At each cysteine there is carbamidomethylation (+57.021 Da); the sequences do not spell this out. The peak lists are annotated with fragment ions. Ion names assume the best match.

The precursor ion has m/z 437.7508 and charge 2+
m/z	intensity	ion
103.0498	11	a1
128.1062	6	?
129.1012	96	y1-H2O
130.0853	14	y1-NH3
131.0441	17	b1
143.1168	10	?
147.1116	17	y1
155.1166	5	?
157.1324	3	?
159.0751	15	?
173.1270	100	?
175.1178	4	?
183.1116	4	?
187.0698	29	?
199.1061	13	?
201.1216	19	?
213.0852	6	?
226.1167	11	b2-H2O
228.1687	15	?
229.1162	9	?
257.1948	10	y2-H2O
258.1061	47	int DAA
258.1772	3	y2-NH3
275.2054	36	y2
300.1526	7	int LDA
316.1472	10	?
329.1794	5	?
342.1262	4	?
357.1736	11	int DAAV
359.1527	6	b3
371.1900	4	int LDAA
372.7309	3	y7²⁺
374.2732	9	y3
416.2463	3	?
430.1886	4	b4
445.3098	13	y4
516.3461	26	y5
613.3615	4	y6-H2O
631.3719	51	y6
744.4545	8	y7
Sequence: (+43.01)-SLDAAVKK (0.90)
PTMs: carbamylation on the N-terminus
Calculated monoisotopic mass: 873.4920 Da
Mass error: -5.6 ppm
Bond coverage: 7 of 7
Organism: Streptomyces coelicolor
Neutral mass: 873.487 Da
Order not fixed by the main ion series: none

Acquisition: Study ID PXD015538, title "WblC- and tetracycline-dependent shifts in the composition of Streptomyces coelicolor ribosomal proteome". Biological source: Streptomyces coelicolor A3(2). Sample conditions: strain: A3(2); material: 70S ribosome fraction; genotype: wblC deletion mutant; treatment: tetracycline; dose: 0.25 µg/ml; time: 2 h. Protease: trypsin. The peptide ions were fragmented by HCD; the mass spectrometer was Q Exactive.